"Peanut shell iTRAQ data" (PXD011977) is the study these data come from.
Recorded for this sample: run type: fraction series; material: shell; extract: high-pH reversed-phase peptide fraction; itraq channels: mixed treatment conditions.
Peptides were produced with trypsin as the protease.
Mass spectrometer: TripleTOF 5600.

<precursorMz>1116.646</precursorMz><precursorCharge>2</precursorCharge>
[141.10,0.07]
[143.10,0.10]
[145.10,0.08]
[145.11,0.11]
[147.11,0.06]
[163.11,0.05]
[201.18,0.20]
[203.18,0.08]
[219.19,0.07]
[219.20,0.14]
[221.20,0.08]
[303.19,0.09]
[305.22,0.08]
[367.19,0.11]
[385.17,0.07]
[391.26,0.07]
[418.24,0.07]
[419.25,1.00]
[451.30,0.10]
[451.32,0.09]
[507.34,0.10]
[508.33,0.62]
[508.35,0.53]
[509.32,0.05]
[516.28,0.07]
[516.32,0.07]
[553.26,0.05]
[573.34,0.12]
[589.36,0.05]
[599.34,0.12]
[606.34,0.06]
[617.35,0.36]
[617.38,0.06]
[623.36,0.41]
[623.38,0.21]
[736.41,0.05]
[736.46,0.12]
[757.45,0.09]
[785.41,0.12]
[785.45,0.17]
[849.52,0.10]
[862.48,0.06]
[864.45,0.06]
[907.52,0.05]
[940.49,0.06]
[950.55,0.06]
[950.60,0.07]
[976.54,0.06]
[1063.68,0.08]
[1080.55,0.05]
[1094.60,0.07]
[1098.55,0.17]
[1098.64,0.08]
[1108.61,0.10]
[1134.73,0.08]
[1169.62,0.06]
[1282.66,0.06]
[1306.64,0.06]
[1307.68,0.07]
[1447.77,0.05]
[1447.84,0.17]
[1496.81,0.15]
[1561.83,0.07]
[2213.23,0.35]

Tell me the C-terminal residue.
K, lysine.

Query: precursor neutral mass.
Multiplying (m/z − 1.00728) by 2 gives a neutral mass of 2231.277 Da.

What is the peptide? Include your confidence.
(itraq8)-NPTPAPTDALTLLN(deam)GK(itraq8) - 99%

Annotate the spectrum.
305.22,tag ion
385.17,int. APTD
391.26,a1
419.25,b1
451.32,y1
508.35,y2
516.32,b2
553.26,int. PAPTDA
589.36,a3
599.34,b3-H2O
606.34,y3-NH3
617.35,b3
623.36,y3
736.46,y4
785.45,b5
849.52,y5
907.52,y15^2
950.60,y6
1063.68,y7
1080.55,b8-H2O
1098.55,b8
1134.73,y8
1169.62,b9
1447.84,y11
1496.81,b12

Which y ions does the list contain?
y1, y2, y3, y4, y5, y6, y7, y8, y11 and y15.

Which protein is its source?
Plastid lipid-associated protein/fibrillin conserved domain-containing protein (Ahy_A04g021162, A0A445DJV5), residues 123 to 138.

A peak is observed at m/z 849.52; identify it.
m/z 849.52 = y5; the last 5 residues (LLNGK), charge 1+.

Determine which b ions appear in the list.
b1, b2, b3, b5, b8, b9 and b12.